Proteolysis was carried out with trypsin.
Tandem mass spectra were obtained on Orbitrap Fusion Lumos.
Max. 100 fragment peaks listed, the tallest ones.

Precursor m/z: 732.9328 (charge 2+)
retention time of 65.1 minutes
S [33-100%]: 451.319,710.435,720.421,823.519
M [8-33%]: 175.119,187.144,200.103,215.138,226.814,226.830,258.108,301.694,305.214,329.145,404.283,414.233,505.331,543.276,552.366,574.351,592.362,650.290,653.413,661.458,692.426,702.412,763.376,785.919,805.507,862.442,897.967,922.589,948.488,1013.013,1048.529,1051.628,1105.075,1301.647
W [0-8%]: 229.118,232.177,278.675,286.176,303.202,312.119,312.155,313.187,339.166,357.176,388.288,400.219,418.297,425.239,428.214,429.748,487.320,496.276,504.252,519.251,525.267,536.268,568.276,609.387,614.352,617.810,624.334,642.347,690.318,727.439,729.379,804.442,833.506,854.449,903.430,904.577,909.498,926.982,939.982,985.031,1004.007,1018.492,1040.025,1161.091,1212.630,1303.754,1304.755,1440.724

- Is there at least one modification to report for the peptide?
  Yes, it carries a TMTpro tag on K11.

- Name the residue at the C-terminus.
  K (lysine).

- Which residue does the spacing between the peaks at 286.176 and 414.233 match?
  The spacing comes out at 128.057. That corresponds to glutamine (Q), residue mass 128.059.

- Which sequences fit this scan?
  TLAQEVLGTTK[+304.2071]
Chance of being right: 99%

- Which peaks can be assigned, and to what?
  y1	451.319
y2	552.366
y3	653.413
y4	710.435
y5	823.519
y6	922.589
y7	1051.628
b2	215.138
b3	286.176
b4	414.233
b5	543.276
b6	642.347
y4-H2O	692.426
y5-H2O	805.507
y6-H2O	904.577
b5-H2O	525.267
b6-H2O	624.334
a2	187.144
a6	614.352
internal AQ	200.103
internal EV	229.118
internal QE	258.108
internal LAQ	313.187
internal AQE	329.145
internal QEV-H2O	339.166
internal QEV	357.176
internal AQEV	428.214
cleaved tag	305.214

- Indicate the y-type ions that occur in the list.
  y1, y2, y3, y4, y5, y6 and y7.

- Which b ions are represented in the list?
  b2, b3, b4, b5 and b6.

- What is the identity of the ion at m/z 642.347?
  m/z 642.347 corresponds to b6, i.e. the first 6 residues (TLAQEV), charge 1+.